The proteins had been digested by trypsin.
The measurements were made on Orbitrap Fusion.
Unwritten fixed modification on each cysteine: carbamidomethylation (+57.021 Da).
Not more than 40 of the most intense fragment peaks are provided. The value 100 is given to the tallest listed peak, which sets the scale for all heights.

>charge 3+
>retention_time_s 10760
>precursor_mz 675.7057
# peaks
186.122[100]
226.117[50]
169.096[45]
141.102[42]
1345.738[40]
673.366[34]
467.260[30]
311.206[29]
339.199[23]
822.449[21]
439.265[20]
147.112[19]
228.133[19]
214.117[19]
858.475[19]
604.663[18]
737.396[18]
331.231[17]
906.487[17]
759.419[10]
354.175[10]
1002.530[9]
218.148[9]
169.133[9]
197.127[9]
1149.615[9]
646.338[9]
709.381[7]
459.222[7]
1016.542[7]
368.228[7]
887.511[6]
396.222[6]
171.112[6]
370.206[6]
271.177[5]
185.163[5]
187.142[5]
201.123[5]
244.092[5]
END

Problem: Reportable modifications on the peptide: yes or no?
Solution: Modifications to report: none.

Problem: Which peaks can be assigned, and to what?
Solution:
* 141.102 = internal-PA-CO
* 147.112 = y1
* 169.096 = internal-PA
* 169.133 = internal-VP-CO
* 171.112 = internal-GL
* 186.122 = a2
* 197.127 = internal-VP
* 201.123 = y2-NH3
* 214.117 = b2
* 218.148 = y2
* 226.117 = internal-PAG
* 228.133 = internal-GLG
* 331.231 = y3
* 339.199 = internal-PAGL
* 396.222 = internal-PAGLG
* 459.222 = internal-PVFD
* 467.260 = internal-PAGLGA
* 604.663 = y18(3+)
* 646.338 = y6
* 673.366 = y12(2+)
* 737.396 = y14(2+)
* 759.419 = y7
* 822.449 = y16(2+)
* 858.475 = b10-H2O
* 887.511 = y8
* 906.487 = y18(2+)
* 1002.530 = y9
* 1149.615 = y10
* 1345.738 = y12

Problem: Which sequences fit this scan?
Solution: NVPAGLGAPVFDKLEADLAK
Assignment confidence: very high